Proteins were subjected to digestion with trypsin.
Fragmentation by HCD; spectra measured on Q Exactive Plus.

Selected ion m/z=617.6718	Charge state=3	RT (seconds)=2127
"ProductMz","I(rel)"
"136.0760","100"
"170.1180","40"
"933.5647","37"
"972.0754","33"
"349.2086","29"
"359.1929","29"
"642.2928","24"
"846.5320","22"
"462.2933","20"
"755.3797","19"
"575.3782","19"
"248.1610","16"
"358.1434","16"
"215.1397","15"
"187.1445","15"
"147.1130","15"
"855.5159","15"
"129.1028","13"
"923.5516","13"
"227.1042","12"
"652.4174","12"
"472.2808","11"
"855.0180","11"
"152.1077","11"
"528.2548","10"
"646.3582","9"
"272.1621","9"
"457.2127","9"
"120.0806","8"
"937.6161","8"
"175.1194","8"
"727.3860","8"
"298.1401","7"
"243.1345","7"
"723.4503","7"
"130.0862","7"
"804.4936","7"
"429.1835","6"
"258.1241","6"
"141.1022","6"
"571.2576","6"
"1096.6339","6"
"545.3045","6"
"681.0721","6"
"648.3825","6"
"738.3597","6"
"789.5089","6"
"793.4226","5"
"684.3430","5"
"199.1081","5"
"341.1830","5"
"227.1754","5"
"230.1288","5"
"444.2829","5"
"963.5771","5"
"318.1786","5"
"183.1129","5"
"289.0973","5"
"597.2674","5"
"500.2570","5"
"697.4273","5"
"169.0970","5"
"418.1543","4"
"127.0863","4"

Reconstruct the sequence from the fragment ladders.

The precursor ion at m/z 617.6718 carries charge 3+, so its neutral mass is 1849.994 Da.

Reading the y ions from the C-terminus, with water plus a proton (19.018) as the start:
y1 147.1130: +128.0952 = K
y2 248.1610: +101.0480 = T
y3 349.2086: +101.0476 = T
y4 462.2933: +113.0847 = L/I
y5 575.3782: +113.0849 = L/I
y? 789.5089: +214.1307 = maybe L/I + T; order not shown
y? 846.5320: +57.0231 = G
y? 933.5647: +87.0327 = S
y? 1096.6339: +163.0692 = Y
Subtracting the last y ion from MH+: 754.37 = residues left unassigned

b ions read from the N-terminal end; the starting point is a proton (1.007):
b2 169.0970: +168.0897 = maybe A + P; order not shown
b3 298.1401: +129.0431 = E
b4 429.1835: +131.0434 = M
b5 528.2548: +99.0713 = V
b6 642.2928: +114.0380 = N
b7 755.3797: +113.0869 = L/I

Putting the steps together: {168.0897}EMVNLYSG{214.1307}LLTTK. This is not a full sequence. L stands for leucine or isoleucine, which have the same mass.

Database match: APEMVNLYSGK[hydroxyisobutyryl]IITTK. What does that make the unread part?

AP weighs 168.090, for the gap of 168.0897.
K[hydroxyisobutyryl] weighs 214.132, for the gap of 214.1307.
Peptide mass: 1849.986 Da (calculated).

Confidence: high, 90%
Peak assignments: [(129.10, "y1-H2O"), (130.09, "y1-NH3"), (136.08, "imm Y"), (141.10, "a2"), (147.11, "y1"), (169.10, "b2"), (187.14, "internal IT-CO"), (199.11, "internal PE-CO"), (215.14, "internal IT"), (227.10, "internal PE"), (227.18, "internal II"), (248.16, "y2"), (272.16, "internal GK[hydroxyisobutyryl]"), (298.14, "b3"), (341.18, "internal SGK[hydroxyisobutyryl]-H2O"), (349.21, "y3"), (358.14, "internal PEM"), (359.19, "internal SGK[hydroxyisobutyryl]"), (429.18, "b4"), (444.28, "y4-H2O"), (457.21, "internal PEMV"), (462.29, "y4"), (472.28, "internal SGK[hydroxyisobutyryl]I"), (500.26, "a5"), (528.25, "b5"), (571.26, "internal PEMVN"), (575.38, "y5"), (642.29, "b6"), (684.34, "internal PEMVNL"), (727.39, "a7"), (755.38, "b7"), (789.51, "y6"), (793.42, "b14-H2O^2"), (846.53, "y7"), (933.56, "y8"), (1096.63, "y9")]